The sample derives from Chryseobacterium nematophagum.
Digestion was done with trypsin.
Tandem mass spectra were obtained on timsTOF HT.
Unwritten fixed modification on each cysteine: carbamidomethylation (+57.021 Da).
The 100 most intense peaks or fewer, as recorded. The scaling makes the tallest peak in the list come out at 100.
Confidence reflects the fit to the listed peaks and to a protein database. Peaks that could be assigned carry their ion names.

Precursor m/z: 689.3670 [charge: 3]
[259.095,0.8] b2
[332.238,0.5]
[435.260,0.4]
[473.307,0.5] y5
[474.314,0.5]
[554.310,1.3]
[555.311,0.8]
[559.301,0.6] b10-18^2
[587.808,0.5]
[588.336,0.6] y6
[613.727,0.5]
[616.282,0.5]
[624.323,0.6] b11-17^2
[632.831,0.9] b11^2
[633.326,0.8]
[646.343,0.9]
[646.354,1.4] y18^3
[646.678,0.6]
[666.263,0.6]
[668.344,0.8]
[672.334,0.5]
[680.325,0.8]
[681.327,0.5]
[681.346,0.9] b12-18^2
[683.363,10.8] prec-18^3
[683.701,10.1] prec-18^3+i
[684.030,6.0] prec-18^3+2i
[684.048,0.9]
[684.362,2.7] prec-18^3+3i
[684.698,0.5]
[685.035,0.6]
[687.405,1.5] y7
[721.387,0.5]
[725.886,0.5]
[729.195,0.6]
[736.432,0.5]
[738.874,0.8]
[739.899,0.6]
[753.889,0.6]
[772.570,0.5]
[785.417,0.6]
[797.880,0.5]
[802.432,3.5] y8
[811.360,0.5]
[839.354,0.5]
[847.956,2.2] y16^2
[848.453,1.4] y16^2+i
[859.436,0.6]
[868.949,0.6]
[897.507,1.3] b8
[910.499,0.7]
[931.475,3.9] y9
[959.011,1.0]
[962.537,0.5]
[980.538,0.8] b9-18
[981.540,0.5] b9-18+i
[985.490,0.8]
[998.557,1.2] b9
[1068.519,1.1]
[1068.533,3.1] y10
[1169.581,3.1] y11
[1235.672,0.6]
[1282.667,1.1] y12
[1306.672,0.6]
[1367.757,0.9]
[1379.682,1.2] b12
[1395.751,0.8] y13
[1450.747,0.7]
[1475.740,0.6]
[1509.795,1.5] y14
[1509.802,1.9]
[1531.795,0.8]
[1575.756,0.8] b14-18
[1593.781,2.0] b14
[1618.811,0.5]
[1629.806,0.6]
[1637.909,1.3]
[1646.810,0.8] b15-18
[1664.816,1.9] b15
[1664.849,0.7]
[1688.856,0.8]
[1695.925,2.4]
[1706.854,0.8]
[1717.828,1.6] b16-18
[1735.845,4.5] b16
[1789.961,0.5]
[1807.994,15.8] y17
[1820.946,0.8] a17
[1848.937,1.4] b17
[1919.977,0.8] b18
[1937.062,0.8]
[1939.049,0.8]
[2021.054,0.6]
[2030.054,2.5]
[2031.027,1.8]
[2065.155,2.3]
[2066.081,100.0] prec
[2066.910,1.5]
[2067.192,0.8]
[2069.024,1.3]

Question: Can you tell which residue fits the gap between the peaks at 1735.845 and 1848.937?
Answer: Delta = 113.092; match: leucine or isoleucine (L/I) (residue mass 113.084).

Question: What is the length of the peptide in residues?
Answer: Residue count: 19.

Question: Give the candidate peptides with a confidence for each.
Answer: {"EELGKNILTHEDVDAAIAK": "high, 99%"}